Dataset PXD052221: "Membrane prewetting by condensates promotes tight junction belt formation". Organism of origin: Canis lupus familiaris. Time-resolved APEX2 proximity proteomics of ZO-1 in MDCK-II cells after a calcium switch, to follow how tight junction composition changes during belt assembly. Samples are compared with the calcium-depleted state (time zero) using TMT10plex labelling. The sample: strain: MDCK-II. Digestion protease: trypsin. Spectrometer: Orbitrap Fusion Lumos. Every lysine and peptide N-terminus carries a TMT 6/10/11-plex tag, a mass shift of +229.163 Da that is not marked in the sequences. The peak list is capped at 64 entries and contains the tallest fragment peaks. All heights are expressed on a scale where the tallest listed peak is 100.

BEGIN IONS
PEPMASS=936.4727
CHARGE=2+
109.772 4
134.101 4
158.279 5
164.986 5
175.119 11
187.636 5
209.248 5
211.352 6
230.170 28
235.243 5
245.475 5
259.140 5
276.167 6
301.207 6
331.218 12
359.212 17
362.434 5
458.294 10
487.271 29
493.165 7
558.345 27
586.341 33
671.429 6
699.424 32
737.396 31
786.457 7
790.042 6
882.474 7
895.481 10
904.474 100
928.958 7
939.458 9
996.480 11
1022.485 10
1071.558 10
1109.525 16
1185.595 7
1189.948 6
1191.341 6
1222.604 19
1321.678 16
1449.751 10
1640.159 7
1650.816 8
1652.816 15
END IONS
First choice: EQVISM(ox)SDNVFTTR [very strong, 99%]
Modified residues: oxidation on M6; Explained intensity: 72%; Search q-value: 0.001; Precursor neutral mass: 1870.931 Da; Order taken from the database: S7-D8, N9-T12
Marked peaks: y1 175.119; cleaved tag 230.170; y2-NH3 259.140; y2 276.167; a1 331.218; b1 359.212; b2 487.271; a3 558.345; b3 586.341; a4 671.429; b4 699.424; y6 737.396; b5 786.457; precursor-CH4SO 2+ 904.474; y8 939.458; y9-CH4SO 1022.485; b8-CH4SO 1071.558; y10-CH4SO 1109.525; b9-CH4SO 1185.595; y11-CH4SO 1222.604; y12-CH4SO 1321.678